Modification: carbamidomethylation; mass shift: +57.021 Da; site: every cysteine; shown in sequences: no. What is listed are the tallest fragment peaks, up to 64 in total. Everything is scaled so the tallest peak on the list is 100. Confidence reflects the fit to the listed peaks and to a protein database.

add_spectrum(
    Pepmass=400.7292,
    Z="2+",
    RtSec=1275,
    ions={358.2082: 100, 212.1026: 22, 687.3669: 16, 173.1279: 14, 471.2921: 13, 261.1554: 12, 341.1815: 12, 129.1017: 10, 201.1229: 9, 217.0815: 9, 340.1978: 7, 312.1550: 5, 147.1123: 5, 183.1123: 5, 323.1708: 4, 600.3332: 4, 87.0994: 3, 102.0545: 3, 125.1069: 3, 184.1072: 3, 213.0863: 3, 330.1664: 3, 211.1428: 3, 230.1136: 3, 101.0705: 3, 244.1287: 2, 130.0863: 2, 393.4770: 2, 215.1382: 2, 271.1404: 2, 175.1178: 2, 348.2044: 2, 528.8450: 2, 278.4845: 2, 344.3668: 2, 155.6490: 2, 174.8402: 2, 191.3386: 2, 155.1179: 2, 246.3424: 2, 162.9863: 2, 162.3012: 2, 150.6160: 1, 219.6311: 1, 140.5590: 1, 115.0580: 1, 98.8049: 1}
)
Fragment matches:
* 147.1123 = y1
* 261.1554 = y2
* 358.2082 = y3
* 471.2921 = y4
* 600.3332 = y5
* 687.3669 = y6
* 201.1229 = b2
* 330.1664 = b3
* 129.1017 = y1-H2O
* 130.0863 = y1-NH3
* 244.1287 = y2-NH3
* 340.1978 = y3-H2O
* 341.1815 = y3-NH3
* 183.1123 = b2-H2O
* 312.1550 = b3-H2O
* 173.1279 = a2
* 184.1072 = int. PN-CO
* 211.1428 = int. IP
* 212.1026 = int. PN
* 217.0815 = int. SE
* 102.0545 = imm(E)
Rank 1: LSEIPNK
Reliability: 0.99
Close rivals: nothing close
Monoisotopic mass: 799.4440 Da
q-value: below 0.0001
Source protein: Beta-1,3-glucanase-like protein Glycoside hydrolase family 64 (Fjoh_4176, A5FC90)
Protein's organism: Flavobacterium johnsoniae

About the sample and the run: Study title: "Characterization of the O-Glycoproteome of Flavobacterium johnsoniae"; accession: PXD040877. The sample was sourced from Flavobacterium johnsoniae UW101. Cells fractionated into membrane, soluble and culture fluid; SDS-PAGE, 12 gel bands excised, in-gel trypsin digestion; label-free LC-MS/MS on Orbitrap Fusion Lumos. Experimental condition: strain: UW101; extract: SDS-PAGE gel bands, trypsin digest. Protein digestion was performed with trypsin. Spectrometer: Orbitrap Fusion Lumos.